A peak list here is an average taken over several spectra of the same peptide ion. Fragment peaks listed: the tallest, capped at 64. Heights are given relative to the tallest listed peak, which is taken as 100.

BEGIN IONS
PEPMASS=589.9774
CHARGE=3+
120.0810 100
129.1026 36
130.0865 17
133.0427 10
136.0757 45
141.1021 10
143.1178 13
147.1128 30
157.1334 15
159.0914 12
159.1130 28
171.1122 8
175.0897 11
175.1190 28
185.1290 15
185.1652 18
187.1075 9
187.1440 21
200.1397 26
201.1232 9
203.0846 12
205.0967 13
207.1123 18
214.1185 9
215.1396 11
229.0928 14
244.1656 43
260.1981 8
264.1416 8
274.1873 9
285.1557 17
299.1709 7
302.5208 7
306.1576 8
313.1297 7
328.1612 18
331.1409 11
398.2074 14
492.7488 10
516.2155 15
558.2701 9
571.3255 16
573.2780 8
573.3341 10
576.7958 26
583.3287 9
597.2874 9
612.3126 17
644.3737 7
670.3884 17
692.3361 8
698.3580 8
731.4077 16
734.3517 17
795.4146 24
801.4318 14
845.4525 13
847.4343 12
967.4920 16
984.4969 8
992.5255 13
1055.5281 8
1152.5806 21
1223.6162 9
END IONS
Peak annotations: {"y1 +K": 147.1128, "y5": 597.2874, "y6 +H": 734.3517, "y7 +L": 847.4343, "y8 +H": 984.4969, "y8²⁺": 492.7488, "y9 +A": 1055.5281, "y10 +P": 1152.5806, "y10²⁺": 576.7958, "y11 +A": 1223.6162, "y11²⁺": 612.3126, "b2 +FG": 205.0967, "y1-H2O": 129.1026, "y1-NH3": 130.0865, "internal GIN": 285.1557, "internal NIA": 299.1709, "internal PAH": 306.1576, "imm(F)": 120.0810}
First choice: FGINIAPAHLHSESFK
How sure: 99%
Also possible: n/a
Theoretical neutral mass: 1766.9104 Da | Backbone bonds with an ion: 9 of 15 | Stretches of unproven order: F1-G2, I3-I5, S12-F15

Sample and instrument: The sample was obtained from Escherichia coli. The peptide ions were fragmented by HCD.